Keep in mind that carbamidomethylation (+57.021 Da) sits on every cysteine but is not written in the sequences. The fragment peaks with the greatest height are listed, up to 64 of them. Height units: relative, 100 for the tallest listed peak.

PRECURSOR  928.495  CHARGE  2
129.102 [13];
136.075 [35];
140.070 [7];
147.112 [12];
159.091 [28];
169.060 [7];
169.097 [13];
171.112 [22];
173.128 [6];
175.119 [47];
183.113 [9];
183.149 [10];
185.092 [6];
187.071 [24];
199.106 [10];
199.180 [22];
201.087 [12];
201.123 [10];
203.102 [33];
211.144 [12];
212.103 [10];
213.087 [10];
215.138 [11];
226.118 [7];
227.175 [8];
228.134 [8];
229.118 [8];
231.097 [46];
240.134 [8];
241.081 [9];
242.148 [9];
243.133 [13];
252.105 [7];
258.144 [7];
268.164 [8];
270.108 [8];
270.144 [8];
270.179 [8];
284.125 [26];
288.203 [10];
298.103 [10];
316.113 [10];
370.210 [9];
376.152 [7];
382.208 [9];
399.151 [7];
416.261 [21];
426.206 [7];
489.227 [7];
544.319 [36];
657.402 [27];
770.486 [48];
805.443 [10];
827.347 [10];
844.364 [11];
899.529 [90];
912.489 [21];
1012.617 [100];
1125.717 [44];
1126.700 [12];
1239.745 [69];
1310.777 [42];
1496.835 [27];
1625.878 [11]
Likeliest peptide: TEEGEANLLELLQQLR, probability 99%
Mods: none; Elemental formula: C79H134N22O29; Matched intensity: 65%; Bonds covered: 12 of 15; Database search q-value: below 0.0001; Observed mass: 1854.975 Da; Stretches of unproven order: T1-E2, G4-E5, N7-L8
Marked peaks: int(EG-H2O) (169.06); y1 (175.12); int(EG) (187.07); int(LL-CO) (199.18); int(EA) (201.09); a2 (203.10); b2-H2O (213.09); int(LE-CO) (215.14); int(LL) (227.18); int(NL) (228.13); b2 (231.10); int(LQ) (242.15); int(LE) (243.13); y2 (288.20); int(EEG-H2O) (298.10); int(EEG) (316.11); int(LQQ) (370.21); b4-H2O (399.15); y3 (416.26); y4 (544.32); y5 (657.40); y6 (770.49); b8-NH3 (827.35); b8 (844.36); y7 (899.53); y8 (1012.62); y10 (1239.75); y11 (1310.78); y13 (1496.84); y14 (1625.88)

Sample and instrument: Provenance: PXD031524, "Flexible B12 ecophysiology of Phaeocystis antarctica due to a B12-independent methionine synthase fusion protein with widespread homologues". Sample: Phaeocystis antarctica. Protein cleavage by trypsin. Instrument of acquisition: Q Exactive.